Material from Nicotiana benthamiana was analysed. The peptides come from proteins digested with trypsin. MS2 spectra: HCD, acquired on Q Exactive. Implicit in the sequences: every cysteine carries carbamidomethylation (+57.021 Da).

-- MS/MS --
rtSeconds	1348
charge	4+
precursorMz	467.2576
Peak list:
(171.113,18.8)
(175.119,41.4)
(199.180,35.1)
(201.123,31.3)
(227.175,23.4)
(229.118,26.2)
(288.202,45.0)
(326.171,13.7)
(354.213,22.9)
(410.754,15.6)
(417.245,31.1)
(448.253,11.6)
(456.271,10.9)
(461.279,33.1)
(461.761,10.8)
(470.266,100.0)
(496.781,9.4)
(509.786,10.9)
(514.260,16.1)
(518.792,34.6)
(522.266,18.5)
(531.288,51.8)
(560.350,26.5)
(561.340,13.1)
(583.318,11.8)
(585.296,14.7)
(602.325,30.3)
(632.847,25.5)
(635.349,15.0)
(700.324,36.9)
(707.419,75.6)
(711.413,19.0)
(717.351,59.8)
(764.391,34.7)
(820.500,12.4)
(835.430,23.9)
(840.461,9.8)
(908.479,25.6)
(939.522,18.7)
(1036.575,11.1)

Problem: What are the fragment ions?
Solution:
175.119,y1
288.202,y2
417.245,y3
531.288,y4
602.325,y5
717.351,y6
229.118,b2
939.522,b8
470.266,b8 2+
1036.575,b9
518.792,b9 2+
632.847,b11 2+
514.260,y4-NH3
585.296,y5-NH3
700.324,y6-NH3
509.786,b9-H2O 2+
201.123,a2
326.171,int. PID
583.318,int. PRVET

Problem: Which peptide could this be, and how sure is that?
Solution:
- VEKPRVETPIDANEIR | 99%

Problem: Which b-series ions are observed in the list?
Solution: b2, b8, b9 and b11.